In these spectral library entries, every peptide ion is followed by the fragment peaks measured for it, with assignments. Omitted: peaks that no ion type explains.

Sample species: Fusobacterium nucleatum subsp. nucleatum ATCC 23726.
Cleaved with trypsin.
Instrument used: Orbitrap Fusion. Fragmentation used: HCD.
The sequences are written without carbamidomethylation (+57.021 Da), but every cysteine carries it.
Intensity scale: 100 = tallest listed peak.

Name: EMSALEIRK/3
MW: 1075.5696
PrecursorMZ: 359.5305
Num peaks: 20
104.0529 24 immonium M
129.1024 34 y1-H2O
130.0864 32 y1-NH3
147.1129 53 y1
200.1396 81 y3-NH3++
233.0957 10 a2
243.0798 7 b2-H2O
264.1691 11 y4-H2O++
286.1878 21 y2-NH3
303.2145 16 y2
329.7162 15 y5++
330.1121 7 b3-H2O
399.2354 20 internal EIR
399.2715 12 y3-NH3
416.2985 87 y3
527.3304 17 y4-H2O
528.3170 8 y4-NH3
545.3409 100 y4
658.4250 56 y5
729.4616 8 y6
Estimated probability: 0.99

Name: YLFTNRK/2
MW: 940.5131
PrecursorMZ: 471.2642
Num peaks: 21
101.1074 3 immonium K
120.0809 15 immonium F
129.1024 39 y1-H2O
130.0864 3 y1-NH3
136.0759 100 immonium Y
147.1130 7 y1
221.1289 2 internal FT-CO
249.1239 2 internal FT
249.1603 47 a2
277.1553 7 b2
286.1884 3 y2-NH3
333.1904 4 y5++
400.2312 3 y3-NH3
417.2560 5 y3
501.2792 3 y4-NH3
518.3055 21 y4
519.2678 5 internal FTNR
647.3636 4 y5-H2O
648.3502 6 y5-NH3
665.3744 49 y5
778.4584 9 y6
Estimated probability: 0.99

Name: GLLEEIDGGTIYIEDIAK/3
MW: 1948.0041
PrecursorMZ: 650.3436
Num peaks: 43
171.1131 25 b2
187.1445 7 internal TI-CO
197.1287 10 internal TI-H2O
201.1237 10 y2-NH3
215.1394 32 internal TI
218.1503 30 y2
225.1239 5 internal LE-H2O
229.1189 11 internal ID
231.0982 9 internal EE-CO
241.0824 8 internal EE-H2O
243.1344 43 internal LE
245.0773 13 internal ED
249.1602 48 internal IY-CO
259.0930 17 internal EE
277.1553 28 internal IY
284.1974 14 b3
300.1564 11 internal DIA
331.1262 5 internal DGGT
331.2347 26 y3
340.1506 11 internal EID-H2O
354.1670 7 internal LEE-H2O
358.1618 48 internal EID
372.1773 21 internal LEE
385.2464 6 a4
406.1975 5 internal YIE
413.2411 8 b4
429.1986 15 internal EDIA
446.2623 29 y4
471.2465 7 internal IEDI
514.2886 10 a5
521.2253 40 internal YIED
524.2714 5 b5-H2O
542.2835 16 b5
557.2946 14 y5-H2O
575.3051 56 y5
655.3669 6 b6
688.3895 60 y6
851.4528 100 y7
964.5360 11 y8
967.4744 10 b10-H2O
1179.6250 6 y11
1276.6469 10 y12-H2O
1294.6526 9 y12
Estimated probability: 0.99

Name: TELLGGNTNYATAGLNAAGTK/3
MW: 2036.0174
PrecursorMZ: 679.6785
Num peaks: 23
199.1807 14 internal LL-CO
203.1029 43 a2
215.1393 9 internal EL-CO
216.0982 14 internal NT
227.1757 10 internal LL
228.1344 13 internal LN
231.0979 100 b2
235.1082 8 internal YA
243.1344 9 internal EL
305.1826 21 y3
344.1823 48 b3
376.2195 21 y4
447.2568 19 y5
561.3007 24 y6
617.3098 8 y13-H2O++
674.3842 13 y7
731.4059 68 y8
786.4026 7 b8
802.4434 32 y9
900.4423 11 b9
903.4913 49 y10
956.5170 13 y11-H2O
974.5283 24 y11
Estimated probability: 0.99

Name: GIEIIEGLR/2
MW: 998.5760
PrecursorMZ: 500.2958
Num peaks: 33
102.0551 8 immonium E
112.0870 1 immonium R-NH3
143.1181 100 a2
158.0927 7 y1-NH3
171.1131 41 b2
175.1192 21 y1
187.0718 2 internal EG
199.1809 4 internal II-CO
215.1395 18 internal IE-CO
225.1239 2 internal IE-H2O
227.1758 2 internal II
243.1345 11 internal IE
271.1773 3 y2-NH3
272.1610 2 a3
282.1457 2 b3-H2O
288.2039 2 y2
294.1802 1 y5++
300.1562 26 b3
328.1988 7 y3-NH3
338.2083 3 internal IEI-H2O
345.2253 37 y3
356.2184 2 internal IEI
385.2458 3 a4
413.2404 4 b4
456.2577 4 y4-H2O
457.2422 5 y4-NH3
474.2682 33 y4
491.2914 2 p-H2O++
570.3262 3 y5-NH3
587.3524 55 y5
700.4368 37 y6
811.4684 8 y7-H2O
829.4796 46 y7
Estimated probability: 0.99